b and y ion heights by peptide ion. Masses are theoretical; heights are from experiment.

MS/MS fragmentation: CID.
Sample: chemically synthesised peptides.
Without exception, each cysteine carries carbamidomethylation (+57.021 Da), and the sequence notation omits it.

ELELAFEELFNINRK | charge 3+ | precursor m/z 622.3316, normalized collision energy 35
209.132 = 1 [y3^2]
243.134 = 3 [b2]
265.674 = 1 [y4^2]
303.214 = 1 [y2]
322.696 = 1 [y5^2]
372.177 = 1 [b3]
417.257 = 1 [y3]
452.772 = 1 [y7^2]
485.261 = 1 [b4]
517.293 = 4 [y8^2]
530.341 = 1 [y4]
556.298 = 1 [b5]
581.814 = 12 [y9^2]
644.384 = 1 [y5]
655.349 = 81 [y10^2]
690.867 = 100 [y11^2]
703.366 = 1 [b6]
747.409 = 33 [y12^2]
791.452 = 1 [y6]
811.930 = 18 [y13^2]
868.473 = 1 [y14^2]
904.536 = 1 [y7]
961.451 = 1 [b8]
1033.579 = 1 [y8]
1074.535 = 1 [b9]
1162.621 = 1 [y9]
1380.727 = 1 [y11]

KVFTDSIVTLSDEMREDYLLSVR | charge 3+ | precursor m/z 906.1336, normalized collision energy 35
274.187 = 1 [y2]
294.197 = 1 [y5^2]
296.160 = 1 [b5^2]
361.219 = 1 [y3]
375.239 = 1 [b3]
396.219 = 1 [b7^2]
433.243 = 1 [y7^2]
445.753 = 1 [b8^2]
474.303 = 1 [y4]
476.287 = 2 [b4]
496.277 = 1 [b9^2]
587.388 = 2 [y5]
591.314 = 4 [b5]
596.335 = 1 [b11^2]
641.335 = 8 [y10^2]
678.346 = 1 [b6]
705.856 = 9 [y11^2]
718.369 = 2 [b13^2]
750.451 = 15 [y6]
763.369 = 5 [y12^2]
783.890 = 2 [b14^2]
791.430 = 4 [b7]
806.885 = 6 [y13^2]
861.940 = 6 [b15^2]
863.427 = 12 [y14^2]
865.478 = 5 [y7]
890.498 = 9 [b8]
913.951 = 3 [y15^2]
926.461 = 2 [b16^2]
963.485 = 28 [y16^2]
983.975 = 5 [b17^2]
991.546 = 3 [b9]
994.520 = 5 [y8]
1020.028 = 5 [y17^2]
1063.544 = 35 [y18^2]
1065.507 = 3 [b18^2]
1104.630 = 3 [b10]
1121.057 = 20 [y19^2]
1122.049 = 11 [b19^2]
1150.621 = 6 [y9]
1171.581 = 34 [y20^2]
1178.591 = 1 [b20^2]
1191.662 = 2 [b11]
1245.115 = 100 [y21^2]
1271.641 = 5 [b22^2]
1281.662 = 1 [y10]
1294.649 = 48 [y22^2]
1306.689 = 2 [b12]
1410.705 = 1 [y11]
1435.731 = 1 [b13]
1525.732 = 1 [y12]
1566.772 = 1 [b14]
1612.764 = 1 [y13]
1722.873 = 1 [b15]
1725.848 = 1 [y14]
1826.895 = 1 [y15]
1925.964 = 1 [y16]

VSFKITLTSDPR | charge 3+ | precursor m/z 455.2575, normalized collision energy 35
175.119 = 2 [y1]
187.108 = 7 [b2]
194.103 = 1 [y3^2]
231.639 = 1 [b4^2]
237.619 = 1 [y4^2]
272.172 = 100 [y2]
288.143 = 9 [y5^2]
288.181 = 9 [b5^2]
334.176 = 1 [b3]
338.705 = 1 [b6^2]
344.685 = 1 [y6^2]
387.199 = 5 [y3]
395.209 = 7 [y7^2]
395.247 = 7 [b7^2]
445.771 = 18 [b8^2]
462.271 = 1 [b4]
474.231 = 13 [y4]
489.287 = 2 [b9^2]
515.798 = 1 [y9^2]
546.800 = 52 [b10^2]
575.278 = 16 [y5]
575.355 = 16 [b5]
589.332 = 30 [y10^2]
595.327 = 1 [b11^2]
632.848 = 17 [y11^2]
676.403 = 8 [b6]
688.362 = 1 [y6]
789.410 = 10 [y7]
789.487 = 10 [b7]
890.535 = 1 [b8]
902.494 = 1 [y8]
977.567 = 1 [b9]
1092.594 = 1 [b10]

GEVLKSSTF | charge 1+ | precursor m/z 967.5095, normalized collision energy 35
286.140 = 22 [b3]
354.166 = 9 [y3]
399.224 = 48 [b4]
441.198 = 2 [y4]
527.319 = 22 [b5]
569.293 = 61 [y5]
614.351 = 75 [b6]
682.377 = 48 [y6]
701.383 = 51 [b7]
781.445 = 33 [y7]
802.430 = 100 [b8]
910.488 = 1 [y8]

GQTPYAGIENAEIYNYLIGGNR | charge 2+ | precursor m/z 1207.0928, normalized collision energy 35
346.183 = 1 [y3]
384.188 = 1 [b4]
403.205 = 23 [y4]
516.289 = 14 [y5]
547.251 = 1 [b5]
618.288 = 1 [b6]
629.373 = 14 [y6]
656.338 = 1 [y11^2]
675.310 = 1 [b7]
748.878 = 2 [y13^2]
788.394 = 4 [b8]
792.436 = 15 [y7]
813.400 = 1 [y14^2]
898.452 = 2 [y16^2]
906.479 = 25 [y8]
917.436 = 8 [b9]
933.971 = 4 [y17^2]
1015.503 = 3 [y18^2]
1031.479 = 6 [b10]
1064.029 = 100 [y19^2]
1069.542 = 64 [y9]
1102.516 = 8 [b11]
1114.553 = 36 [y20^2]
1178.582 = 21 [y21^2]
1182.627 = 33 [y10]
1231.559 = 4 [b12]
1311.669 = 24 [y11]
1344.643 = 14 [b13]
1382.706 = 19 [y12]
1496.749 = 25 [y13]
1507.706 = 7 [b14]
1621.749 = 9 [b15]
1625.792 = 35 [y14]
1738.876 = 7 [y15]
1784.813 = 6 [b16]
1795.897 = 28 [y16]
1866.934 = 15 [y17]
1897.897 = 4 [b17]

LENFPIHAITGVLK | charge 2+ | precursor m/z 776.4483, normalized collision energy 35
243.134 = 4 [b2]
260.197 = 3 [y2]
351.231 = 1 [y7^2]
357.177 = 10 [b3]
359.265 = 1 [y3]
416.287 = 3 [y4]
419.761 = 4 [y8^2]
426.224 = 1 [b7^2]
476.303 = 11 [y9^2]
504.245 = 7 [b4]
517.334 = 8 [y5]
518.285 = 2 [b9^2]
524.829 = 15 [y10^2]
597.319 = 2 [b11^2]
598.364 = 12 [y11^2]
601.298 = 1 [b5]
630.419 = 11 [y6]
646.854 = 5 [b12^2]
655.385 = 36 [y12^2]
701.456 = 15 [y7]
703.396 = 2 [b13^2]
714.382 = 3 [b6]
719.906 = 5 [y13^2]
838.515 = 19 [y8]
851.441 = 6 [b7]
922.478 = 7 [b8]
951.599 = 7 [y9]
1035.562 = 7 [b9]
1048.651 = 100 [y10]
1136.610 = 3 [b10]
1193.631 = 2 [b11]
1195.720 = 7 [y11]
1292.700 = 12 [b12]
1309.763 = 5 [y12]
1405.784 = 9 [b13]
1438.805 = 1 [y13]

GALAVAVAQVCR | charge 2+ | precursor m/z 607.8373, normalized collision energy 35
175.119 = 4 [y1]
242.150 = 12 [b3]
313.187 = 18 [b4]
335.150 = 64 [y2]
402.213 = 1 [y7^2]
412.255 = 36 [b5]
434.218 = 47 [y3]
451.747 = 6 [y8^2]
483.293 = 48 [b6]
487.266 = 6 [y9^2]
543.808 = 8 [y10^2]
562.277 = 100 [y4]
579.327 = 21 [y11^2]
582.361 = 86 [b7]
633.314 = 99 [y5]
653.398 = 84 [b8]
732.382 = 65 [y6]
781.457 = 37 [b9]
803.419 = 83 [y7]
880.525 = 69 [b10]
902.488 = 31 [y8]
973.525 = 13 [y9]
1040.556 = 26 [b11]
1086.609 = 1 [y10]

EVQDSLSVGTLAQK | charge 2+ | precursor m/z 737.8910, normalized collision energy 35
229.118 = 1 [b2]
275.171 = 4 [y2]
346.208 = 16 [y3]
357.177 = 3 [b3]
402.235 = 1 [y8^2]
458.777 = 1 [y9^2]
459.293 = 16 [y4]
472.204 = 3 [b4]
502.293 = 1 [y10^2]
559.236 = 7 [b5]
560.340 = 22 [y5]
617.362 = 100 [y6]
623.836 = 23 [y12^2]
672.320 = 19 [b6]
673.370 = 4 [y13^2]
716.430 = 27 [y7]
759.352 = 8 [b7]
803.462 = 61 [y8]
858.420 = 12 [b8]
915.442 = 9 [b9]
916.546 = 22 [y9]
1003.578 = 10 [y10]
1016.490 = 7 [b10]
1118.605 = 14 [y11]
1129.573 = 7 [b11]
1200.611 = 7 [b12]
1246.664 = 4 [y12]
1328.669 = 5 [b13]
1345.732 = 1 [y13]

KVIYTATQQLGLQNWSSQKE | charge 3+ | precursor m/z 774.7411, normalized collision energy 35
228.171 = 1 [b2]
246.127 = 1 [y4^2]
276.155 = 22 [y2]
303.186 = 1 [b5^2]
341.255 = 8 [b3]
389.229 = 6 [b7^2]
404.214 = 6 [y3]
439.704 = 2 [y7^2]
453.258 = 3 [b8^2]
491.246 = 34 [y4]
503.733 = 5 [y8^2]
504.318 = 11 [b4]
517.287 = 11 [b9^2]
560.275 = 13 [y9^2]
573.830 = 20 [b10^2]
578.278 = 52 [y5]
588.786 = 10 [y10^2]
602.340 = 11 [b11^2]
605.366 = 10 [b5]
645.328 = 18 [y11^2]
658.882 = 17 [b12^2]
676.403 = 11 [b6]
709.357 = 16 [y12^2]
722.912 = 45 [b13^2]
764.357 = 31 [y6]
777.451 = 2 [b7]
779.933 = 4 [b14^2]
859.429 = 16 [y15^2]
872.973 = 72 [b15^2]
878.400 = 34 [y7]
905.509 = 10 [b8]
909.953 = 6 [y16^2]
916.489 = 48 [b16^2]
960.005 = 20 [b17^2]
991.484 = 15 [y17^2]
1006.459 = 32 [y8]
1024.034 = 100 [b18^2]
1033.568 = 16 [b9]
1048.026 = 3 [y18^2]
1088.081 = 51 [b19^2]
1097.561 = 3 [y19^2]
1119.543 = 7 [y9]
1146.652 = 14 [b10]
1176.564 = 28 [y10]
1203.673 = 6 [b11]
1289.648 = 4 [y11]
1316.757 = 4 [b12]
1417.707 = 1 [y12]
1444.816 = 1 [b13]
1744.938 = 1 [b15]
1919.002 = 1 [b17]

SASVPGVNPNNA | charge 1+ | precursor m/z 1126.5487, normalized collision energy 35
345.177 = 1 [b4]
415.194 = 4 [y4]
529.237 = 10 [y5]
598.320 = 2 [b7]
685.326 = 1 [y7]
712.362 = 5 [b8]
782.379 = 100 [y8]
881.448 = 4 [y9]
923.458 = 2 [b10]
968.480 = 3 [y10]
1037.501 = 4 [b11]

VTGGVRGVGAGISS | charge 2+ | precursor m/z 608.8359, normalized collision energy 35
193.082 = 14 [y2]
201.123 = 4 [b2]
258.145 = 2 [b3]
306.166 = 2 [y3]
314.182 = 1 [b7^2]
315.166 = 3 [b4]
363.187 = 7 [y4]
363.716 = 1 [b8^2]
402.222 = 1 [y9^2]
414.235 = 6 [b5]
427.746 = 2 [b10^2]
434.225 = 7 [y5]
456.257 = 14 [b11^2]
480.267 = 1 [y11^2]
491.246 = 45 [y6]
508.778 = 21 [y12^2]
512.799 = 100 [b12^2]
556.315 = 91 [b13^2]
559.302 = 11 [y13^2]
570.336 = 14 [b6]
590.314 = 3 [y7]
627.357 = 5 [b7]
647.336 = 10 [y8]
726.426 = 73 [b8]
783.447 = 12 [b9]
803.437 = 18 [y9]
854.484 = 39 [b10]
902.505 = 3 [y10]
911.506 = 26 [b11]
959.527 = 3 [y11]
1016.548 = 19 [y12]
1024.590 = 85 [b12]
1111.622 = 1 [b13]
1117.596 = 1 [y13]

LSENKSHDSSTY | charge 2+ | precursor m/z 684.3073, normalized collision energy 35
201.123 = 4 [b2]
283.129 = 29 [y2]
330.166 = 4 [b3]
330.172 = 4 [b6^2]
355.143 = 5 [y6^2]
370.161 = 6 [y3]
398.659 = 1 [y7^2]
398.701 = 1 [b7^2]
444.209 = 12 [b4]
456.215 = 14 [b8^2]
457.193 = 8 [y4]
462.707 = 2 [y8^2]
499.731 = 27 [b9^2]
519.728 = 24 [y9^2]
543.247 = 24 [b10^2]
572.220 = 24 [y5]
572.304 = 24 [b5]
593.770 = 100 [b11^2]
627.765 = 84 [y11^2]
659.336 = 15 [b6]
709.279 = 21 [y6]
796.311 = 84 [y7]
796.395 = 84 [b7]
911.422 = 75 [b8]
924.406 = 18 [y8]
998.454 = 33 [b9]
1038.449 = 32 [y9]
1085.486 = 26 [b10]
1167.491 = 12 [y10]
1186.533 = 2 [b11]
1254.523 = 4 [y11]

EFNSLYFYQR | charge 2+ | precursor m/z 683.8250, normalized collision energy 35
277.118 = 2 [b2]
303.178 = 8 [y2]
391.161 = 2 [b3]
445.232 = 1 [y6^2]
466.241 = 31 [y3]
478.193 = 3 [b4]
488.748 = 1 [y7^2]
545.769 = 6 [y8^2]
591.277 = 20 [b5]
613.309 = 57 [y4]
619.304 = 1 [y9^2]
754.341 = 10 [b6]
776.373 = 100 [y5]
889.457 = 13 [y6]
901.409 = 5 [b7]
976.489 = 9 [y7]
1064.472 = 3 [b8]
1090.532 = 10 [y8]
1192.531 = 3 [b9]
1237.600 = 1 [y9]